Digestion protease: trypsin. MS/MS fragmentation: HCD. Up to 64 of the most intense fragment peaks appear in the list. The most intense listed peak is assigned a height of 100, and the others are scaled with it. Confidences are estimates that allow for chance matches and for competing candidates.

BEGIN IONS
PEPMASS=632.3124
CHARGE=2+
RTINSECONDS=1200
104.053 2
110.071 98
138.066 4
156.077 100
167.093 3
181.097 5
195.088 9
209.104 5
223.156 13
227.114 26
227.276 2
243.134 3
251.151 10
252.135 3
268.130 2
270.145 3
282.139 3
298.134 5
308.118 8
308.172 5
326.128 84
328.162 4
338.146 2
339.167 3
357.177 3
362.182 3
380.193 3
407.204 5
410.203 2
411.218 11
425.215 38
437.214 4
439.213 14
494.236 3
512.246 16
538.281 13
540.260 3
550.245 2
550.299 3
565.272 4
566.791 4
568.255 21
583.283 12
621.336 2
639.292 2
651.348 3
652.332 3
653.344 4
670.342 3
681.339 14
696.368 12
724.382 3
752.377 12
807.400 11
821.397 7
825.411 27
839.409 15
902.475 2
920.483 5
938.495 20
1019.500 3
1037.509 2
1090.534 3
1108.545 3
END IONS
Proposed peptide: MGHIELASPTAH
Probability correct: 99%
Modifications: none
Mass error: +2.0 ppm
Share of listed intensity explained: 95%
Bond coverage: 11 of 11
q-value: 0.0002
Residues whose order the peaks leave open: none
Fragment annotation:
* 104.053 = imm. M
* 110.071 = imm. H
* 138.066 = y1-H2O
* 156.077 = y1
* 167.093 = internal GH-CO
* 195.088 = internal GH
* 209.104 = y2-H2O
* 223.156 = internal HI-CO
* 227.114 = y2
* 243.134 = internal IE
* 251.151 = internal HI
* 252.135 = internal PTA-H2O
* 270.145 = internal PTA
* 298.134 = a3
* 308.118 = b3-H2O
* 308.172 = internal GHI
* 326.128 = b3
* 328.162 = y3
* 357.177 = internal ASPT
* 362.182 = internal HIE-H2O
* 380.193 = internal HIE
* 407.204 = y4-H2O
* 411.218 = a4
* 425.215 = y4
* 437.214 = internal GHIE
* 439.213 = b4
* 494.236 = y5-H2O
* 512.246 = y5
* 538.281 = y10(2+)
* 540.260 = a5
* 550.245 = b5-H2O
* 565.272 = y6-H2O
* 566.791 = y11(2+)
* 568.255 = b5
* 583.283 = y6
* 653.344 = a6
* 681.339 = b6
* 696.368 = y7
* 724.382 = a7
* 752.377 = b7
* 807.400 = y8-H2O
* 821.397 = b8-H2O
* 825.411 = y8
* 839.409 = b8
* 920.483 = y9-H2O
* 938.495 = y9
* 1019.500 = b10-H2O
* 1037.509 = b10
* 1090.534 = b11-H2O
* 1108.545 = b11